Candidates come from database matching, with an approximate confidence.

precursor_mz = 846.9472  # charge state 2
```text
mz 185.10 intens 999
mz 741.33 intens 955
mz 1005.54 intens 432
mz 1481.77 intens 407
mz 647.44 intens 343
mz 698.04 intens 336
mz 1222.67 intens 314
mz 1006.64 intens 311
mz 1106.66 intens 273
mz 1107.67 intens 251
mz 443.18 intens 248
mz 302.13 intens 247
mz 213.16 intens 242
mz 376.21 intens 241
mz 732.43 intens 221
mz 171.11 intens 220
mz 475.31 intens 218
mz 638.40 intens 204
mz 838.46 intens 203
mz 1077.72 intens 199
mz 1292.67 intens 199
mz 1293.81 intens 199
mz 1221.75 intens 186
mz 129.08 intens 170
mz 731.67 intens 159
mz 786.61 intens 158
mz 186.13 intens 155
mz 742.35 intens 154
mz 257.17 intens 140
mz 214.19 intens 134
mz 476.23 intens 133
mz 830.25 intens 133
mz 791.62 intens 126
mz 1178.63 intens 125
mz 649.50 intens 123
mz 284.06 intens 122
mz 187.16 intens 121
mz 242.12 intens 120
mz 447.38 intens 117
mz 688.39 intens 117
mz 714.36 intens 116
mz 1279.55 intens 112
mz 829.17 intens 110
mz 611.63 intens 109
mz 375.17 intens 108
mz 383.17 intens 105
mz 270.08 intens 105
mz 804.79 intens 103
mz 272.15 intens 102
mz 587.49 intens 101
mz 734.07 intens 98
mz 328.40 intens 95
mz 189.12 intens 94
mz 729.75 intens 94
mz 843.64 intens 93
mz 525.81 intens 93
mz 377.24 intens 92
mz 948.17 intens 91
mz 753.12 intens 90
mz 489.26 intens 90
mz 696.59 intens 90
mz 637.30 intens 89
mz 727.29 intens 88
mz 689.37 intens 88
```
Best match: LVSTADTGYFYVTKK (0.99)
Monoisotopic mass: 1691.8770 Da; Precursor error: +1.7 ppm; Explained intensity: 43%; Backbone bonds with an ion: 8 of 14; From protein: Large ribosomal subunit protein bL33 (rpmG, A9W3L4); Residues: 11-25; Species: Methylorubrum extorquens; Neutral mass: 1691.880 Da; Stretches of unproven order: L1-V2, S3-T4, G8-F10, T13-K15
Matched peaks:
y3: 376.21
y4: 475.31
y5: 638.40
y8: 1005.54
y9: 1106.66
y10: 1221.75
y11: 1292.67
y13^2: 741.33
b2: 213.16
b7: 688.39
y1-18: 129.08
y2-18: 257.17
b4-18: 383.17
b8-18: 727.29
a2: 185.10
a3: 272.15
y8 13C: 1006.64
y11 13C: 1293.81

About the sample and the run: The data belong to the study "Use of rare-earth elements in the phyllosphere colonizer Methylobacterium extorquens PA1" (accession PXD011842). The sample under study is from Methylorubrum extorquens PA1. Cells lysed in 8 M urea by sonication, reduced with TCEP, alkylated with iodoacetamide, trypsin-digested, C18-desalted; nanoLC on a 50 cm EASY-Spray C18 column, Orbitrap Fusion DDA top-speed with HCD and ion-trap MS2. Recorded for this sample: strain: PA1; material: bacterial cells; setting: in planta (Arabidopsis thaliana phyllosphere). Proteins were digested with trypsin. The spectra come from Orbitrap Fusion, and fragmentation was by HCD. Fragment tolerance: 0.5 m/z.